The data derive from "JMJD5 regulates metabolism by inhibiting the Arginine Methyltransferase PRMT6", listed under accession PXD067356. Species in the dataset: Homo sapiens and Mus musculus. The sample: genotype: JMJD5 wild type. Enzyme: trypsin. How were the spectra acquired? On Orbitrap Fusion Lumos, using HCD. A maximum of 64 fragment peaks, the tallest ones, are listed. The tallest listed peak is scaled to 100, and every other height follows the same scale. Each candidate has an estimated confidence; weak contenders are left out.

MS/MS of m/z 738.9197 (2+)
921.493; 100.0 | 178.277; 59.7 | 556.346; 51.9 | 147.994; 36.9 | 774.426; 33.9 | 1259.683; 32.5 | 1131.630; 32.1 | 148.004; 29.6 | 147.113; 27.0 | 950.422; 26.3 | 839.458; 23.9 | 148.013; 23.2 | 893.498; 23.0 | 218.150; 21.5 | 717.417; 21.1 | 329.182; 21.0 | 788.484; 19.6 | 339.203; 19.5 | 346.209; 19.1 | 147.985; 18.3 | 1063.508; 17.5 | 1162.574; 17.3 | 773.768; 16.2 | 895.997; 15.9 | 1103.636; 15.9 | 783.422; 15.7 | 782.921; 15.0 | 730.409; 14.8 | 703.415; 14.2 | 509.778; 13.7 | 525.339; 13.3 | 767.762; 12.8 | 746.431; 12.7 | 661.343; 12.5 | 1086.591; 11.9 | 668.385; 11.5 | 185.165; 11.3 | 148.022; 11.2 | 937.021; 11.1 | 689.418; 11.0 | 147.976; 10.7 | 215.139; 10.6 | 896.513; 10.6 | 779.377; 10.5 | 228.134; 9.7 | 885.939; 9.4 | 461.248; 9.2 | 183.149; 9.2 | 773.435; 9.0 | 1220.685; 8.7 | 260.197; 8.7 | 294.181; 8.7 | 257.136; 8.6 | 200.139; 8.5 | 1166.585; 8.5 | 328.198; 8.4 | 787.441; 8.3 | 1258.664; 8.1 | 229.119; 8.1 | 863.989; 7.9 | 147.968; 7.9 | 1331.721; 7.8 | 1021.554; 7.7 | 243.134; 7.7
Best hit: [Carbamyl]-GRGVTFLFPIQAK
Assignment confidence: 0.65
Precursor neutral mass: 1475.825 Da
Labelled peaks: 147.11 y1; 200.14 y2-H2O; 218.15 y2; 257.14 b2; 328.20 y3-H2O; 329.18 y3-NH3; 339.20 int. PIQ; 346.21 y3; 461.25 b8^2; 509.78 b9^2; 556.35 y5; 661.34 b6; 703.42 y6; 730.41 precursor-NH3^2; 746.43 a7; 774.43 b7; 893.50 a8; 921.49 b8; 1103.64 a10; 1131.63 b10; 1259.68 b11